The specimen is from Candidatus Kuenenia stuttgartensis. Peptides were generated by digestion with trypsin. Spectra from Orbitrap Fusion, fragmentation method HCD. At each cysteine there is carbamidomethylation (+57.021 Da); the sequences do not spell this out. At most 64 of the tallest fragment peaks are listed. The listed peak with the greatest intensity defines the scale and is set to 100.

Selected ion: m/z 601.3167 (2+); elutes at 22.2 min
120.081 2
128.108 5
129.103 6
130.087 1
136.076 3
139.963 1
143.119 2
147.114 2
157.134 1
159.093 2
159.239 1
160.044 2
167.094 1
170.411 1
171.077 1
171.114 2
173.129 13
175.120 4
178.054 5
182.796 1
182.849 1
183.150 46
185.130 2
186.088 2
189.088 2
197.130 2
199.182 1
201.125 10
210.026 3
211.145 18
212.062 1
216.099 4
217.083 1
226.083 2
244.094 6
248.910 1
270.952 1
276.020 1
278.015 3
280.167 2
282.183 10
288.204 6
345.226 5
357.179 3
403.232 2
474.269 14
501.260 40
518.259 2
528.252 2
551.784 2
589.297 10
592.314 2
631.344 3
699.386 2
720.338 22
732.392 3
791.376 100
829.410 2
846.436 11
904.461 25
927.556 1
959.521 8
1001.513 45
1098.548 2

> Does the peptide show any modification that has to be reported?
No.

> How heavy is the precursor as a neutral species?
1200.619 Da, from (m/z − 1.00728) × 2.

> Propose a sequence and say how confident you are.
VTPIAMDEGLR
Assignment confidence: very strong, 99%

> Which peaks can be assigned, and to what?
175.120: y1 +R, 288.204: y2 +L, 345.226: y3 +G, 474.269: y4 +E, 589.297: y5 +D, 720.338: y6 +M, 791.376: y7 +A, 904.461: y8 +I, 1001.513: y9 +P, 501.260: y9(2+), 551.784: y10(2+) +T, 201.125: b2 +VT, 280.167: b3-H2O, 173.129: a2, 592.314: precursor-H2O(2+), 143.119: int. GL-CO, 157.134: int. IA-CO, 171.114: int. GL, 183.150: int. PI-CO, 185.130: int. IA, 211.145: int. PI, 282.183: int. PIA, 528.252: int. PIAMD

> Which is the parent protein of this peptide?
Elongation factor Tu (tufA, Q1Q123, Kuenenia stuttgartiensis), residues 370 to 380 (other genes whose proteins hold it: 1).

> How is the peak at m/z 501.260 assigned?
m/z 501.260 = y9(2+); the last 9 residues (PIAMDEGLR), charge 2+.